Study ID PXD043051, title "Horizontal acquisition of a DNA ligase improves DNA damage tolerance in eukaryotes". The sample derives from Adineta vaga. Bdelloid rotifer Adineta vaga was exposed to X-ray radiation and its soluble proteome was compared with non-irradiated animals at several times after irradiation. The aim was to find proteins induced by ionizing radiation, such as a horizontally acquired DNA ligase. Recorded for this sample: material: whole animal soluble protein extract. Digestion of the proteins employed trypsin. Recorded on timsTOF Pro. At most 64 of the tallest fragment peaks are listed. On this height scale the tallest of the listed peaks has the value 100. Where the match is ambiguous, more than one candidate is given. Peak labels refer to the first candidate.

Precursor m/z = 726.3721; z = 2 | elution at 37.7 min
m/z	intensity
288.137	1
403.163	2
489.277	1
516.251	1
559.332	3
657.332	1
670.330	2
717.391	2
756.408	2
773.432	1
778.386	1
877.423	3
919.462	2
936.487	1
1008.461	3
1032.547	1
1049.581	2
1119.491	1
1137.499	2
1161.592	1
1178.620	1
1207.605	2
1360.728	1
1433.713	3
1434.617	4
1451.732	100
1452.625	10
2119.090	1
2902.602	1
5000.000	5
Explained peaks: 559.332 = y4, 773.432 = y6 +VD, 936.487 = y7 +Y, 1049.581 = y8 +L, 1178.620 = y9 +E, 403.163 = b3 +LC[Carbamidomethyl]E, 516.251 = b4 +L, 778.386 = b6 +YV, 657.332 = y5-NH3, 756.408 = y6-NH3, 919.462 = y7-NH3, 1032.547 = y8-NH3, 1161.592 = y9-NH3, 1451.732 = prec
Best candidate: LC[Carbamidomethyl]ELYVDEVRR (0.90)
Modifications: carbamidomethylation on C2
Molecular formula: C62H102N18O20S
Theoretical neutral mass: 1450.7238 Da
Precursor mass error: +4.0 ppm
Neutral mass: 1450.730 Da
Order taken from the database: L1-C2, E8-R11